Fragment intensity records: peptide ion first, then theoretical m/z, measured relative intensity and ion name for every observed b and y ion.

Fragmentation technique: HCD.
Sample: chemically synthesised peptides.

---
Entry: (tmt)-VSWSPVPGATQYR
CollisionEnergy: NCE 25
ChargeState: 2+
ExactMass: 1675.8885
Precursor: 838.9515
mass: [175.119, 329.239, 338.182, 416.271, 466.241, 567.289, 602.350, 689.382, 695.347, 786.435, 792.400, 885.503, 891.468, 988.521, 1039.577, 1075.553, 1110.615, 1211.662, 1261.632, 1339.721, 1348.664, 1502.784]
i: [210, 1000, 40, 480, 30, 50, 420, 870, 40, 30, 790, 970, 30, 960, 30, 610, 100, 50, 300, 80, 980, 140]
annotation: ["y1", "b1", "y2", "b2", "y3", "y4", "b3", "b4", "y6", "b5", "y7", "b6", "y8", "y9", "b8", "y10", "b9", "b10", "y11", "b11", "y12", "b12"]

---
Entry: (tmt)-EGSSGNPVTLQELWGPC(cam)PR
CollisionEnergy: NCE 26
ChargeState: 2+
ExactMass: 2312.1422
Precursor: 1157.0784
mass: [175.119, 272.172, 359.213, 416.234, 503.266, 529.255, 586.277, 590.298, 647.320, 761.363, 772.356, 858.415, 885.440, 957.484, 1014.483, 1058.532, 1142.541, 1171.616, 1255.625, 1299.674, 1356.673, 1428.717, 1455.741, 1541.801, 1552.794, 1666.837, 1723.858, 1727.880, 1784.902, 1810.891, 1897.922, 1954.944]
i: [60, 90, 270, 90, 160, 140, 350, 150, 160, 1000, 210, 100, 310, 330, 190, 220, 330, 150, 210, 110, 440, 220, 70, 170, 720, 80, 110, 120, 40, 90, 30, 120]
annotation: ["y1", "y2", "b1", "b2", "b3", "y4", "y5", "b4", "b5", "b6", "y6", "b7", "y7", "b8", "y8", "b9", "y9", "b10", "y10", "b11", "y11", "b12", "y12", "b13", "y13", "y14", "y15", "b14", "b15", "y16", "y17", "y18"]

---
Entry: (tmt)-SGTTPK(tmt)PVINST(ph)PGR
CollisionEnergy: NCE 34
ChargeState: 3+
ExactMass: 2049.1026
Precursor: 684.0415
mass: [175.119, 317.202, 329.193, 374.224, 475.271, 515.818, 576.319, 613.879, 670.421, 727.443, 770.959, 938.503, 1020.487, 1030.630]
i: [170, 40, 1000, 10, 20, 270, 50, 110, 120, 110, 30, 30, 10, 10]
annotation: ["y1", "b1", "y3", "b2", "b3", "b6^2+", "b4", "b8^2+", "b9^2+", "b10^2+", "b11^2+", "b14^2+", "y9", "b6"]

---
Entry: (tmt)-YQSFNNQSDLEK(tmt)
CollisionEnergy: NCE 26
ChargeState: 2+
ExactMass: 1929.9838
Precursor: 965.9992
mass: [376.276, 393.234, 505.318, 521.292, 608.324, 618.402, 733.429, 755.393, 820.461, 869.435, 948.520, 983.478, 1062.563, 1111.537, 1176.606, 1198.569, 1313.596, 1323.674, 1410.706, 1426.680]
i: [820, 460, 260, 460, 240, 1000, 120, 180, 220, 140, 140, 100, 120, 100, 140, 40, 320, 60, 100, 40]
annotation: ["y1", "b1", "y2", "b2", "b3", "y3", "y4", "b4", "y5", "b5", "y6", "b6", "y7", "b7", "y8", "b8", "b9", "y9", "y10", "b10"]

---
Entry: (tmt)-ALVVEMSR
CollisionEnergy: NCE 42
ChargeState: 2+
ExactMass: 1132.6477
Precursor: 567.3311
mass: [175.119, 262.151, 301.207, 393.191, 414.291, 513.360, 522.234, 612.428, 621.302, 720.371, 741.471, 833.455, 872.511]
i: [1000, 120, 600, 500, 720, 960, 90, 530, 140, 150, 530, 170, 60]
annotation: ["y1", "y2", "b1", "y3", "b2", "b3", "y4", "b4", "y5", "y6", "b5", "y7", "b6"]

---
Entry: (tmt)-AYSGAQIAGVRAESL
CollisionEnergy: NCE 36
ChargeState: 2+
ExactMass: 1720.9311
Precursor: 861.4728
mass: [132.102, 219.134, 301.207, 464.271, 551.303, 575.315, 608.324, 652.370, 674.383, 679.361, 687.888, 731.405, 752.409, 795.925, 802.442, 807.420, 915.526, 920.504, 991.541, 1043.584, 1048.562, 1114.621, 1147.631, 1171.643, 1258.675, 1421.738]
i: [50, 130, 1000, 430, 230, 90, 230, 240, 60, 320, 30, 150, 230, 100, 220, 740, 100, 240, 190, 80, 170, 60, 80, 180, 260, 230]
annotation: ["y1", "y2", "b1", "b2", "b3", "y5", "b4", "b11^2+", "y6", "b5", "b12^2+", "y7", "b13^2+", "b14^2+", "y8", "b6", "y9", "b7", "b8", "y10", "b9", "y11", "b10", "y12", "y13", "y14"]

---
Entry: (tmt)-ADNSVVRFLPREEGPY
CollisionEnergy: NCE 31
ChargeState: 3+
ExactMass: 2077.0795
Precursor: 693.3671
mass: [182.081, 279.134, 301.207, 336.155, 416.234, 424.201, 486.277, 530.277, 559.811, 616.353, 617.309, 632.328, 664.880, 716.378, 731.396, 774.912, 815.446, 831.934, 847.394, 889.447, 960.479, 1107.547]
i: [45, 1000, 91, 318, 863, 45, 637, 136, 136, 637, 500, 45, 91, 500, 45, 45, 91, 637, 409, 45, 273, 136]
annotation: ["y1", "y2", "b1", "y3", "b2", "y7^2+", "b7^2+", "b3", "b8^2+", "b9^2+", "b4", "y10^2+", "b10^2+", "b5", "y12^2+", "y13^2+", "b6", "y14^2+", "y7", "y15^2+", "y8", "y9"]